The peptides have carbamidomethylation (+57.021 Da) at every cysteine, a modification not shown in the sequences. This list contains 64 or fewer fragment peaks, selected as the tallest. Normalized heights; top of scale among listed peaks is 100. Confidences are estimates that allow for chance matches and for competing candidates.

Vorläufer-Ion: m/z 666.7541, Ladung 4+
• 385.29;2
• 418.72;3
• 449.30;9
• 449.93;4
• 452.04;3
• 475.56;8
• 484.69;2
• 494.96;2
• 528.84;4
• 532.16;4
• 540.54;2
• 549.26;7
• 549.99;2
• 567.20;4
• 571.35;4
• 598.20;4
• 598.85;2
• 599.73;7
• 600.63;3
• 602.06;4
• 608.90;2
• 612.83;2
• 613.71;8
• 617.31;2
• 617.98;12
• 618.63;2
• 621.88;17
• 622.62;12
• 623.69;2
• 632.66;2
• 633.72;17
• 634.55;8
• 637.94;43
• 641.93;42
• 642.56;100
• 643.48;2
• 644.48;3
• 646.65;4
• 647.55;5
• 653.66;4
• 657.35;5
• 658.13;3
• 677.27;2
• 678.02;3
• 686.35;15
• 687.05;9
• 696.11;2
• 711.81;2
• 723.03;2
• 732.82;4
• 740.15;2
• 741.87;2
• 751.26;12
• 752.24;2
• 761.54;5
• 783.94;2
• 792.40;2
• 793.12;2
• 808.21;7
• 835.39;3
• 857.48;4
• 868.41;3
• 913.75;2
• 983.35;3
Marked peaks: 449.30 = y(6)++ | 621.88 = y(9)++ +TED | 686.35 = y(10)++ +E | 751.26 = y(11)++ +E | 637.94 = y(14)+++ +DDT(ph) | 567.20 = b(4) | 983.35 = b(8) | 835.39 = b(14)-H3PO4++ | 642.56 = parent-H3PO4++++
Top hit: FHDS(ph)EGDDT(ph)EETEDYRQFRK, strong; alternatively FHDS(ph)EGDDTEET(ph)EDYRQFRK, very weak
The site of the modification is ambiguous.
Modifications: phosphorylation on S4 and phosphorylation on T9
Chemical formula: C105H152N30O48P2
Calculated monoisotopic mass: 2662.9851 Da
Error: +0.8 ppm
Intensity explained: 44%
Bond coverage: 7 of 19
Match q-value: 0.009
From protein: Bcl-2-associated transcription factor 1 (Bclaf1, Q8K019)
Location: 392-411
Protein's organism: Mus musculus
Neutral mass: 2662.987 Da
Order not fixed by the main ion series: F1-S4, E5-G6, T12-D14, Y15-K20

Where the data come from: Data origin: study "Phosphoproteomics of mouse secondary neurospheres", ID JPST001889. Organism: Mus musculus. Conditions of this sample: material: secondary neurospheres (neural stem cells). Digestion: trypsin. The experiment used LTQ Orbitrap as its mass spectrometer. Fragment m/z values are accurate only to about 0.5.